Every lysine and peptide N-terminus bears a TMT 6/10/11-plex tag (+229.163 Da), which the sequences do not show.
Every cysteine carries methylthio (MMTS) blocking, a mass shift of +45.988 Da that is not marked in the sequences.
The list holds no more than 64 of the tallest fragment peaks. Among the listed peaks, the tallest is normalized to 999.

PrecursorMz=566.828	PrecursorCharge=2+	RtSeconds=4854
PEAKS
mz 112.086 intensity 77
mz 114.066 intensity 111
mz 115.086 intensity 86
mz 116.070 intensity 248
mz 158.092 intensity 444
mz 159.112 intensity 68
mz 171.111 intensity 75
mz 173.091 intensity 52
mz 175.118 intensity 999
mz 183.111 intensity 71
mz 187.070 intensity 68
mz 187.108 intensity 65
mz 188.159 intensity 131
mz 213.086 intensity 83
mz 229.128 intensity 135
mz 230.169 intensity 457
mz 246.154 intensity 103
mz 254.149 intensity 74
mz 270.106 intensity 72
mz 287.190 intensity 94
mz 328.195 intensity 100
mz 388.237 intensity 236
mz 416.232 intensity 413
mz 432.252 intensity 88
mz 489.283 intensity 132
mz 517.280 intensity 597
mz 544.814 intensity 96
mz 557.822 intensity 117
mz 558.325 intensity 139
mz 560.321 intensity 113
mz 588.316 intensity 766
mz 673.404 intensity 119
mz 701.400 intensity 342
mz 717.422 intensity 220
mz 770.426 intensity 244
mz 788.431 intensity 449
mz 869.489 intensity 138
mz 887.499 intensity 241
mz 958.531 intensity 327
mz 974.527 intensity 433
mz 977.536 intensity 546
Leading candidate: GETALSVAR
Probability: 99%
Mods: only the fixed ones | Molecular formula: C45[13C]4H86N13[15N]O16 | Explained intensity: 78% | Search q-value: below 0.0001 | Source protein: Oxaloacetate tautomerase Fahd2a, mitochondrial (Fahd2a, B2RYW9) | Location: 73-81 | Species: Rattus norvegicus | Order not fixed by the main ion series: none
Assigned peaks: 112.086 -> imm. R-NH3 | 158.092 -> y1-NH3 | 159.112 -> internal-SV-CO | 171.111 -> internal-VA | 173.091 -> internal-TA | 175.118 -> y1 | 187.108 -> internal-SV | 229.128 -> y2-NH3 | 230.169 -> cleaved tag | 246.154 -> y2 | 287.190 -> b1 | 328.195 -> y3-NH3 | 388.237 -> a2 | 416.232 -> b2 | 432.252 -> y4 | 489.283 -> a3 | 517.280 -> b3 | 557.822 -> prec-H2O^2 | 558.325 -> prec-H2O^2 M+1 | 560.321 -> a4 | 588.316 -> b4 | 673.404 -> a5 | 701.400 -> b5 | 717.422 -> y7 | 770.426 -> b6-H2O | 788.431 -> b6 | 869.489 -> b7-H2O | 887.499 -> b7 | 958.531 -> b8

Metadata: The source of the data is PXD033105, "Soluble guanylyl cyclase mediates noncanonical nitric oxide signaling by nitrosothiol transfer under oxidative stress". The study covers Mus musculus and Rattus norvegicus. The digestion used trypsin. Instrument = Q Exactive HF.